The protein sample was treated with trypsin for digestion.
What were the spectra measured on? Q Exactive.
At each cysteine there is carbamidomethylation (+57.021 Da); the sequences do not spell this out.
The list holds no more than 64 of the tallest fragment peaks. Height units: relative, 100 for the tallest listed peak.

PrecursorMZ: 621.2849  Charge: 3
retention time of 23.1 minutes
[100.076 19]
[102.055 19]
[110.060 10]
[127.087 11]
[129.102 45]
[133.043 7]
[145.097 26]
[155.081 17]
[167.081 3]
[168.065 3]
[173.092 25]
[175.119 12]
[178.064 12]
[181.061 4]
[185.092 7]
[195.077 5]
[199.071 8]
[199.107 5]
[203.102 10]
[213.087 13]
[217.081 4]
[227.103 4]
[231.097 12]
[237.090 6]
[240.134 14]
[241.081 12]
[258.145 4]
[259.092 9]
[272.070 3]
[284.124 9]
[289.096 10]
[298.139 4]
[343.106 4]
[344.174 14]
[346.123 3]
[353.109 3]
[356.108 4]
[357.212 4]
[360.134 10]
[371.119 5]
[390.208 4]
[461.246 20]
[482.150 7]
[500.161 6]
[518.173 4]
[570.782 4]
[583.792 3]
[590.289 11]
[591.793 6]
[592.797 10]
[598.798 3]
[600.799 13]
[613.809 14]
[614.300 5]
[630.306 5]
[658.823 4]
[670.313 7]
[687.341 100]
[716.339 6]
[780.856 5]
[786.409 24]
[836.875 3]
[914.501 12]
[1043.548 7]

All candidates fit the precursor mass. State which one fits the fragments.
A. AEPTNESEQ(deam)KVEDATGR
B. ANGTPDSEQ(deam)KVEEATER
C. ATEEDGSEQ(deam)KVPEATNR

C

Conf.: very strong
Fragment annotation:
Imm-E: 102.055
a2: 145.097
b2-H2O: 155.081
b2: 173.092
y1: 175.119
int(SE-H2O): 199.071
int(PE-CO): 199.107
int(TE-CO): 203.102
int(TE-H2O): 213.087
int(SE): 217.081
int(PE): 227.103
int(TE): 231.097
int(EE-H2O): 241.081
int(Q(deam)K): 258.145
int(EE): 259.092
b3-H2O: 284.124
int(PEA): 298.139
y6^2: 344.174
int(SEQ(deam)): 346.123
int(Q(deam)KV): 357.212
y3: 390.208
y4: 461.246
y5: 590.289
y12^2: 658.823
y6-NH3: 670.313
y6: 687.341
y13^2: 716.339
y14^2: 780.856
y7: 786.409
y15-NH3^2: 836.875
y8: 914.501
y9: 1043.548